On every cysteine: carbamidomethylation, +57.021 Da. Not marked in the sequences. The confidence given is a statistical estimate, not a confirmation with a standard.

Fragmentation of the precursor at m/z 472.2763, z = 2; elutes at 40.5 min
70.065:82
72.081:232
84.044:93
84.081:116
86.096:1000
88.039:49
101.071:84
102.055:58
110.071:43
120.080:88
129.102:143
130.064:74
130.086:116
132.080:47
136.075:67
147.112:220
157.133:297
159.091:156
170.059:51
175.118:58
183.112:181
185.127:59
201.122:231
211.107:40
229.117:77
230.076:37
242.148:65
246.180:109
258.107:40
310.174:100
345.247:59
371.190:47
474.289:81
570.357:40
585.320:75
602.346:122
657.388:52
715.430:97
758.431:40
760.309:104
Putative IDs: {"EVLQEVVK": "low", "EVIQEVVK": "low"}
These differ only by I and L, which have the same mass.
Measured neutral mass: 942.538 Da
Annotation (first sequence): V immonium at 72.081 | E-H2O immonium at 84.044 | K-NH3 immonium at 84.081 | L/I immonium at 86.096 | Q immonium at 101.071 | a1 at 102.055 | y1-H2O at 129.102 | y1-NH3 at 130.086 | y1 at 147.112 | a2 at 201.122 | b2-H2O at 211.107 | b2 at 229.117 | internal LQ at 242.148 | y2 at 246.180 | internal QE at 258.107 | y3 at 345.247 | internal LQE at 371.190 | y4 at 474.289 | y5-NH3 at 585.320 | y5 at 602.346 | y6 at 715.430

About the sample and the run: This one is from Sparus aurata. Sample conditions: material: skin mucus; treatment: hypoxia. Proteins were digested with trypsin. Instrument | Q Exactive.